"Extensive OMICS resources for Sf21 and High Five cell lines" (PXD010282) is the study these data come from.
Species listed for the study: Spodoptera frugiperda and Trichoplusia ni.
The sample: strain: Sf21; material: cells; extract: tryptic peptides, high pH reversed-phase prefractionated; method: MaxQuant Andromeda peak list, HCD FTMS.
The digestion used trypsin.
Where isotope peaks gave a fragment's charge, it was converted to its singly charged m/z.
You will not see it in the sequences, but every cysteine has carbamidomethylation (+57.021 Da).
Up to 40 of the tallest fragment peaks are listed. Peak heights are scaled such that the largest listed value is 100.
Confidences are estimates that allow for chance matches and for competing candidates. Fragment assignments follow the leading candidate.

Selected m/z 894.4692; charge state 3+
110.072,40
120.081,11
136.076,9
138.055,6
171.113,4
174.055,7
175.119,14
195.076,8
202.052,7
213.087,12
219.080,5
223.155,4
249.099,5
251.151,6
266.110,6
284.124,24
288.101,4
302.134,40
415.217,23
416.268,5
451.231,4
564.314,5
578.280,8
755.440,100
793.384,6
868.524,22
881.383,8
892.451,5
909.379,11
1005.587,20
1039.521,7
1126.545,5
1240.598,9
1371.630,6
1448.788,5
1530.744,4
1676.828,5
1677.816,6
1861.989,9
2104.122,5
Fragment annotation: [(175.119, "y1 +R"), (416.268, "y3 +LQ"), (755.440, "y6 +PIE"), (868.524, "y7 +L"), (1005.587, "y8 +H"), (1448.788, "y12"), (1861.989, "y15 +HYL"), (2104.122, "y17 +LE"), (302.134, "b3 +[Acetyl]-TSA"), (415.217, "b4 +L"), (578.280, "b5 +Y"), (1676.828, "b14"), (213.087, "b2-H2O"), (284.124, "b3-H2O"), (1530.744, "b13-H2O"), (223.155, "int HL-CO"), (251.151, "int HL"), (110.072, "Imm-H"), (136.076, "Imm-Y")]
Peptide candidates:
#1 [Acetyl]-TSALYLEHYLDSLQHLPIELQR 90%
Mods: acetylation on the N-terminus
Formula: C122H189N31O37
Calculated monoisotopic mass: 2680.3861 Da
Precursor error: -0.1 ppm
Precursor neutral mass: 2680.386 Da
Stretches of unproven order: T1-A3, L6-E7, H8-L10, D11-Q14, P17-E19, L20-Q21